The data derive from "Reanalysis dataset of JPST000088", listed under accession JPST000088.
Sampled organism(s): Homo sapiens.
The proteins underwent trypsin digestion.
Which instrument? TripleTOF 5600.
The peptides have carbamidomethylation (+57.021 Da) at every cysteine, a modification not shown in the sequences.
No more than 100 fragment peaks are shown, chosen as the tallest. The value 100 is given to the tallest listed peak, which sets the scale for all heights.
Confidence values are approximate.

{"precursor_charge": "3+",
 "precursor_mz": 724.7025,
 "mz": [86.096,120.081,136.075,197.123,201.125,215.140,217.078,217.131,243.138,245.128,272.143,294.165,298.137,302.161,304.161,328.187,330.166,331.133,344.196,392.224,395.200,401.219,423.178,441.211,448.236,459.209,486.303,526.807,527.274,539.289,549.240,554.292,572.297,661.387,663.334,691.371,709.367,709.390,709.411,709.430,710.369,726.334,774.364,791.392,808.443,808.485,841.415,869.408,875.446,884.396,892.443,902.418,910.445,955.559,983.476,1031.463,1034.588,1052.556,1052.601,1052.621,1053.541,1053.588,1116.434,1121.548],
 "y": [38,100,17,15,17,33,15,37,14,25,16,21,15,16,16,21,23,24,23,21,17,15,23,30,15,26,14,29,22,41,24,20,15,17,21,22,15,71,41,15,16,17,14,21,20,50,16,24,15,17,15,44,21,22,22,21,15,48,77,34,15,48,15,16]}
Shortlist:
- EISELSDQFAPFVGIFGSTK (0.90)
Modifications: none
Molecular formula: C100H150N22O32
Precursor error: +3.2 ppm
Backbone bonds with an ion: 11 of 19
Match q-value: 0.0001
Protein match: Sacsin (SACS, Q9NZJ4)
Residues: 239-258
Stretches of unproven order: E1-I2, S6-D7, F9-A10, P11-F12, G14-I15, G17-K20
Ions assigned:
392.224 y4
539.289 y5
709.390 y7
808.443 y8
1052.601 y10
526.807 y10^2
243.138 b2
330.166 b3
459.209 b4
572.297 b5
774.364 b7
902.418 b8
691.371 y7-H2O
1034.588 y10-H2O
554.292 b5-H2O
884.396 b8-H2O
1031.463 b9-H2O
215.140 a2
401.219 int. PFVG
86.096 L/I immonium
120.081 F immonium